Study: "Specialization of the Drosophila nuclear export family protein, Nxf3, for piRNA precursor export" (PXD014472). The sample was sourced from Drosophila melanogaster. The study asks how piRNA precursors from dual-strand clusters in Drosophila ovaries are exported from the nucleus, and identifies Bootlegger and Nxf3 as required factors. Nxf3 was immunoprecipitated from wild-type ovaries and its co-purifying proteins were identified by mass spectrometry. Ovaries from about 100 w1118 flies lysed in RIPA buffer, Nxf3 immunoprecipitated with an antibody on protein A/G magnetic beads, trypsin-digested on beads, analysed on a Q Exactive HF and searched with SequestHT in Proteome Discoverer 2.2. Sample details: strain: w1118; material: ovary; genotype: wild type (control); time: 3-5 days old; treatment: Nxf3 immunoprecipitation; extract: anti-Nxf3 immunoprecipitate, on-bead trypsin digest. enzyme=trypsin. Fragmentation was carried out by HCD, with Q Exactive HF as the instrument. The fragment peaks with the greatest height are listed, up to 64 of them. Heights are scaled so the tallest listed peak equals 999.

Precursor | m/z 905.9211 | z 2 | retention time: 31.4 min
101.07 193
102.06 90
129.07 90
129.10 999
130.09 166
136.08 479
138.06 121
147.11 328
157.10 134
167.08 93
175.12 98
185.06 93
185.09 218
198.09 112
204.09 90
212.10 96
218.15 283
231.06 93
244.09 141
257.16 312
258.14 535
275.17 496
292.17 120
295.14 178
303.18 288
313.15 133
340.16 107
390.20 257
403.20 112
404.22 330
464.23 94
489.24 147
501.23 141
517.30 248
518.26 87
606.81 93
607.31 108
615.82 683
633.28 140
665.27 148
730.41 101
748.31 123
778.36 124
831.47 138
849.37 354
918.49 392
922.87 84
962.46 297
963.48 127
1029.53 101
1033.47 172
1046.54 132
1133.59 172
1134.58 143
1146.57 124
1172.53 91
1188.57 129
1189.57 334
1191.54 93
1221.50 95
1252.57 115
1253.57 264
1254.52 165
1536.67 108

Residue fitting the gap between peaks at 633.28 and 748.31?
The spacing of 115.03 matches aspartate (D), whose residue mass is 115.03.

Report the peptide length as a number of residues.
15 residues long.

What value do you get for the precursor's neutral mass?
Taking the proton mass 1.00728 off the m/z and then multiplying by 2 gives 1809.828 Da.

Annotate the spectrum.
y1+ +K 147.11
y2+ +Q 275.17
y3+ +N[Deamidated] 390.20
y4+ +Q 518.26
y5+ +D 633.28
y6+ +D 748.31
y9+ +ALT 1033.47
y10+ +L 1146.57
b2+ +KY 292.17
b6+ 778.36
b13+ 1536.67
y1-H2O+ 129.10
y1-NH3+ 130.09
y2-H2O+ 257.16
y2-NH3+ 258.14
y4-NH3+ 501.23
b3-H2O+ 403.20
imm. Q 101.07
imm. E 102.06
imm. Y 136.08

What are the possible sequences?
KYEEDLALTDDQN[Deamidated]QK
Probability: 99%